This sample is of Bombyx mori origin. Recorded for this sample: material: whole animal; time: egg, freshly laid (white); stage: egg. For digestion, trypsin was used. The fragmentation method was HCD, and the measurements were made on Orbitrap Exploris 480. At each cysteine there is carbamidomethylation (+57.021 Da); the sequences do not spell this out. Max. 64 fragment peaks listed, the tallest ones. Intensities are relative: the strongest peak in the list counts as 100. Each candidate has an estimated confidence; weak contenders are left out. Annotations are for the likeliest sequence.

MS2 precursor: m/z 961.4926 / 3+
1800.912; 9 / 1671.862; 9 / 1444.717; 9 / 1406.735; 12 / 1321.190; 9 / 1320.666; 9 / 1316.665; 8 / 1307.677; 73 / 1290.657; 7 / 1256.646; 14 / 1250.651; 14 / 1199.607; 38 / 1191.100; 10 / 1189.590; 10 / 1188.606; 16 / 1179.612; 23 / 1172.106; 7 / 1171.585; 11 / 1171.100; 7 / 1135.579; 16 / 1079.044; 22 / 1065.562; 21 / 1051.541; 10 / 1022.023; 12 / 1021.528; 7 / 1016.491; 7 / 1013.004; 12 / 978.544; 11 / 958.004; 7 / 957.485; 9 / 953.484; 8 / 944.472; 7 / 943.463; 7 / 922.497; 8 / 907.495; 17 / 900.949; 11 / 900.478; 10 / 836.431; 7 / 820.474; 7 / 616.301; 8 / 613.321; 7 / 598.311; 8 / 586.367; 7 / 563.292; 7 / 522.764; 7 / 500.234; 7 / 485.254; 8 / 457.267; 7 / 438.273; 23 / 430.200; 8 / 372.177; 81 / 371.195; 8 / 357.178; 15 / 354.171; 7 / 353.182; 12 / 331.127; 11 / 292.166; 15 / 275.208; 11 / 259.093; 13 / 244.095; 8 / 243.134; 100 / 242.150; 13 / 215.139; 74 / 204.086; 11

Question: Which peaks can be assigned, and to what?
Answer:
mz,ion
215.139,a2
242.150,QI internal
243.134,b2
244.095,DQ internal
259.093,EE internal
275.208,y2
292.166,YK internal
353.182,QIE-H2O internal
354.171,b3-H2O
357.178,LDQ internal
371.195,QIE internal
372.177,b3
438.273,y3
457.267,a4
485.254,b4
613.321,b6
836.431,y13 2+
900.949,y14 2+
922.497,y7
957.485,y15 2+
1013.004,y16-NH3 2+
1021.528,y16 2+
1022.023,y16 2+ isotope
1051.541,y8
1065.562,b10-NH3
1079.044,y17 2+
1135.579,y18 2+
1171.100,y19 2+
1171.585,y9-NH3
1188.606,y9
1191.100,y20-NH3 2+
1199.607,y20 2+
1316.665,y10
1320.666,y22 2+
1444.717,y11
1671.862,y13
1800.912,y14

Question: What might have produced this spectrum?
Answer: LEEIGALDQIENLQQHENEQIYKK [99%]

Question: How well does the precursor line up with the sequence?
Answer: The calculated m/z is 961.4892, so the error is +3.5 ppm.